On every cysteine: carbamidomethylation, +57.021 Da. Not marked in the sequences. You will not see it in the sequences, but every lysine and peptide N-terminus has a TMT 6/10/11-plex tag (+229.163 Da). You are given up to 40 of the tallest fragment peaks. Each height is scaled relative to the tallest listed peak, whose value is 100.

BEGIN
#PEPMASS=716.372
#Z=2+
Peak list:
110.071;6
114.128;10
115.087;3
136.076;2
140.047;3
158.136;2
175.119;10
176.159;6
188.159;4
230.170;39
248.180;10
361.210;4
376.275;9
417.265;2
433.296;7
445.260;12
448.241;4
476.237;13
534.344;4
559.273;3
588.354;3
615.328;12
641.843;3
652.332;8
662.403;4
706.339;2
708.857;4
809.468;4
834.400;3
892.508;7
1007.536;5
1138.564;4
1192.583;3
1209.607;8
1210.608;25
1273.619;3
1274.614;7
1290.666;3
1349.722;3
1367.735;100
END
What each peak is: 376.275: y1 +K | 433.296: y2 +G | 534.344: y3 +T | 662.403: y4 +Q | 809.468: y5 +F | 361.210: b1 +M | 476.237: b2 +D | 892.508: y6-CH4SO | 1007.536: y7-CH4SO | 559.273: b3-CH4SO | 706.339: b4-CH4SO | 834.400: b5-CH4SO | 448.241: a2 | 230.170: tag ion
Suggested sequence: MDM(ox)FQTGK (prob. 90%)
PTMs: oxidation on M3
Calculated monoisotopic mass: 1430.7304 Da
Share of listed intensity explained: 30%
Backbone bonds with an ion: 7 of 7
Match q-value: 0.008
Source protein: ZP domain-containing protein (NEMVEDRAFT_v1g204836, A7S0C9)
Observed mass: 1430.729 Da
Residues whose order the peaks leave open: none

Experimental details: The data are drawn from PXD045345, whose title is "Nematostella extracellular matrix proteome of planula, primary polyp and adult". Organism: Nematostella vectensis. Recorded for this sample: material: decellularized mesoglea (extracellular matrix). The sample was digested using trypsin. Instrument = Q Exactive.